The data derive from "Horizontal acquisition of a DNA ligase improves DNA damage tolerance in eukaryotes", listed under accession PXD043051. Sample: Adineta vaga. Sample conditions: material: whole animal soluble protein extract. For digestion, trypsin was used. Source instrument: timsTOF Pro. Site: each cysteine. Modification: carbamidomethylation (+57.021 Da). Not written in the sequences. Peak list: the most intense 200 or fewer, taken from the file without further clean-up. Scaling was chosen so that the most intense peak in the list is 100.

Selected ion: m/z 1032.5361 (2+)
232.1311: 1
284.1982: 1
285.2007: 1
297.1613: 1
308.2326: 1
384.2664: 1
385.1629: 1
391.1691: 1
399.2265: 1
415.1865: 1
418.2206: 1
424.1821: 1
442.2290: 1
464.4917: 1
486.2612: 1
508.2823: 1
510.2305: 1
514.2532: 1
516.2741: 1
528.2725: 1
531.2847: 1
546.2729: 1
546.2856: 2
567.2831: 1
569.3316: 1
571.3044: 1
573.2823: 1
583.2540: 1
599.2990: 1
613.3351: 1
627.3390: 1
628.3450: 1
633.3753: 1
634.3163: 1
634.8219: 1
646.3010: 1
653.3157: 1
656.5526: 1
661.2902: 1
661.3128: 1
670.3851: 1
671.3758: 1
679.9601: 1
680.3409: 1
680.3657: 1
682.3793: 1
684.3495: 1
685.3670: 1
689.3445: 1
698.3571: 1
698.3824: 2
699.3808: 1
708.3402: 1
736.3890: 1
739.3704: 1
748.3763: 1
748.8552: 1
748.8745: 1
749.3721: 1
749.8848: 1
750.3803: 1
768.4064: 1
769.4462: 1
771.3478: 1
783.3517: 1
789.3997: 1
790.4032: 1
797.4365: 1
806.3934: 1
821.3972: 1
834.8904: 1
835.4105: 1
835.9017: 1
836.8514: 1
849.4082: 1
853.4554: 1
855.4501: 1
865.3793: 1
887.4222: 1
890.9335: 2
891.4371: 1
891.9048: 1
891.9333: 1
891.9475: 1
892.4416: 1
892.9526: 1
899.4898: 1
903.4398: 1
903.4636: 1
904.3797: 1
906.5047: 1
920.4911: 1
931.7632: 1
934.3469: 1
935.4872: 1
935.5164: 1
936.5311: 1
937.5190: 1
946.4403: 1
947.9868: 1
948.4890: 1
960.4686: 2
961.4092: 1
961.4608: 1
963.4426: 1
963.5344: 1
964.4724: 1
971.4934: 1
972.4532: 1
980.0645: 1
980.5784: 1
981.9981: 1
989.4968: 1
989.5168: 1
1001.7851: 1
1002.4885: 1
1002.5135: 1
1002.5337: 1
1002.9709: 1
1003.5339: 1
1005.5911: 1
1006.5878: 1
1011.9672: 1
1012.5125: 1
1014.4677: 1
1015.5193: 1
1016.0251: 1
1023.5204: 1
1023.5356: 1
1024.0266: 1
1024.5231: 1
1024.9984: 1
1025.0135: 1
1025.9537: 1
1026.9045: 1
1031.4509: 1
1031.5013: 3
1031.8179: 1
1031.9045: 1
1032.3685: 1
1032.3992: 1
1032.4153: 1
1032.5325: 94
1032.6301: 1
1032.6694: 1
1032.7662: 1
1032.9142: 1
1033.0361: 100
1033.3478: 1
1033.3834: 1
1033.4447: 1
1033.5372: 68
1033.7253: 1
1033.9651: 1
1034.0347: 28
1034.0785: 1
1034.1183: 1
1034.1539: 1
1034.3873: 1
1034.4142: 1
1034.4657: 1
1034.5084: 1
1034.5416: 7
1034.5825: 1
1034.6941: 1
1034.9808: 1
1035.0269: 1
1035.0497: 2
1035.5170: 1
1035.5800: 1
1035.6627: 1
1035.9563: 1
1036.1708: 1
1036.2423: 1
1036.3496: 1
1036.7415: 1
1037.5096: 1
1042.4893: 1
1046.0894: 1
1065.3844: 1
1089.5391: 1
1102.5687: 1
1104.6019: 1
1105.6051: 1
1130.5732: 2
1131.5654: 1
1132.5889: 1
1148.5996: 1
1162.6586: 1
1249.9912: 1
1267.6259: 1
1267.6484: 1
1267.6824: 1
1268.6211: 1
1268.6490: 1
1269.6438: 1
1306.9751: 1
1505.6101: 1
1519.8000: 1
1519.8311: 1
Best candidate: AVLIGDEVHVAGNKDQWGR
Probability: 0.99
Next best: none close
Precursor error: +1.4 ppm; Explained intensity: 30%; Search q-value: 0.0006
Peak annotations: prec²⁺ = 1032.5325, y(16)²⁺ = 890.9335, b(7) = 698.3824, y(8) = 960.4686, y(10) = 1130.5732, y(3) = 418.2206, prec-NH3²⁺ 13C = 1024.5231, prec-NH3²⁺ = 1024.0266, y(16)²⁺ 13C = 891.4371, y(11)²⁺ = 634.3163, y(13)²⁺ 13C = 748.8745, y(13)²⁺ = 748.3763, b(11) = 1104.6019, b(11) 13C = 1105.6051, b(6) = 569.3316, y(5) = 661.3128, b(3) = 284.1982, y(6) = 789.3997, y(7) = 903.4398, b(8) = 797.4365, y(13)-H2O²⁺ = 739.3704, y(13)²⁺ 13C2 = 749.3721, y(4) = 546.2729, y(11) = 1267.6259, a(8) = 769.4462, internal LIGD = 399.2265, prec-H2O²⁺ = 1023.5356, y(11)²⁺ 13C = 634.8219, y(6) 13C = 790.4032, y(9)-NH3 = 1014.4677, b(7)-H2O = 680.3657, b(10)-H2O²⁺ = 508.2823, b(7) 13C = 699.3808, y(16)²⁺ 13C2 = 891.9333